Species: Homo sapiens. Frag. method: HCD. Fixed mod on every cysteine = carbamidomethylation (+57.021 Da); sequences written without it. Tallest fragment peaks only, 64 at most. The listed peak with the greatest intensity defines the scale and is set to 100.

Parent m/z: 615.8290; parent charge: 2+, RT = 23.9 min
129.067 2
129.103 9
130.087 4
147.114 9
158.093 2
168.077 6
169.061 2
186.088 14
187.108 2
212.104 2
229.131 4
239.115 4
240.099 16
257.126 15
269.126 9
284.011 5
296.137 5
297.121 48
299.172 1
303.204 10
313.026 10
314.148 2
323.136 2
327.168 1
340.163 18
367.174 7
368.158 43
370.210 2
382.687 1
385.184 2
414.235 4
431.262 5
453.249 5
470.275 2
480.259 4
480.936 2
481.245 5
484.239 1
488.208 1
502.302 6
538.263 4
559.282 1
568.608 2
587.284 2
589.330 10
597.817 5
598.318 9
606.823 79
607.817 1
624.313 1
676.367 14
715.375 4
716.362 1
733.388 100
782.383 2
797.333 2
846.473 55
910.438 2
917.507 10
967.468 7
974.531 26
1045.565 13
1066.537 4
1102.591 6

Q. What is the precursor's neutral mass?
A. By the relation M = (m/z − 1.00728) × 2, M is 1229.643 Da.

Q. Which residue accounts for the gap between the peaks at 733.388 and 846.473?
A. Here the gap is 113.085, a match for leucine or isoleucine (L/I) with its residue mass of 113.084.

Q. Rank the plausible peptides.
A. QGAGALGSSAQGVK
Estimated confidence: 99%

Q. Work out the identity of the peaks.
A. 147.11 [y(1)] | 303.20 [y(3)] | 431.26 [y(4)] | 502.30 [y(5)] | 589.33 [y(6)] | 676.37 [y(7)] | 733.39 [y(8)] | 846.47 [y(9)] | 917.51 [y(10)] | 974.53 [y(11)] | 1045.57 [y(12)] | 1102.59 [y(13)] | 186.09 [b(2)] | 257.13 [b(3)] | 314.15 [b(4)] | 385.18 [b(5)] | 129.10 [y(1)-H2O] | 130.09 [y(1)-NH3] | 414.24 [y(4)-NH3] | 715.38 [y(8)-H2O] | 716.36 [y(8)-NH3] | 168.08 [b(2)-H2O] | 169.06 [b(2)-NH3] | 239.12 [b(3)-H2O] | 240.10 [b(3)-NH3] | 296.14 [b(4)-H2O] | 297.12 [b(4)-NH3] | 367.17 [b(5)-H2O] | 368.16 [b(5)-NH3] | 480.26 [b(6)-H2O] | 481.25 [b(6)-NH3] | 538.26 [b(7)-NH3] | 624.31 [b(8)-H2O] | 782.38 [b(10)-H2O] | 910.44 [b(11)-H2O] | 967.47 [b(12)-H2O] | 1066.54 [b(13)-H2O] | 158.09 [a(2)] | 229.13 [a(3)] | 606.82 [parent-H2O(2+)] | 129.07 [GA internal] | 299.17 [GALG internal]